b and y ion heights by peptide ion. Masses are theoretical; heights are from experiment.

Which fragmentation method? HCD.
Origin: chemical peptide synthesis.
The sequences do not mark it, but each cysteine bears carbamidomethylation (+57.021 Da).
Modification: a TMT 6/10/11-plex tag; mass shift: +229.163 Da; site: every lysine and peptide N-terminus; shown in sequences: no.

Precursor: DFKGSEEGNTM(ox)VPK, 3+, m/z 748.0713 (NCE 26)
237.168 1 y2++
345.197 11 b1
376.276 6 y1
410.744 2 y5++
425.265 4 b3++
453.776 2 b4++
473.328 100 y2
492.266 2 b2
497.292 3 b5++
561.813 14 b6++
572.397 15 y3
625.318 2 y9++
626.335 20 b7++
654.845 8 b8++
711.867 23 b9++
719.432 12 y4
762.391 28 b10++
820.480 6 y5
835.908 31 b11++
885.443 41 b12++
949.508 8 y13++
991.544 6 y7
1120.587 4 y8
1122.620 3 b6
1308.684 2 b8

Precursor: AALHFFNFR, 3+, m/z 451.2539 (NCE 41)
175.119 28 y1
301.207 37 b1
311.697 7 b4++
322.187 6 y2
372.244 100 b2
434.217 3 y6++
436.230 8 y3
485.328 64 b3
583.299 21 y4
622.387 4 b4
730.367 24 y5
867.426 3 y6

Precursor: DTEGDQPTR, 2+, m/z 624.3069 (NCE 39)
175.119 35 y1
345.197 22 b1
373.219 10 y3
501.278 85 y4
575.287 15 b3
673.326 13 y6
747.336 100 b5
875.394 30 b6
1073.495 9 b8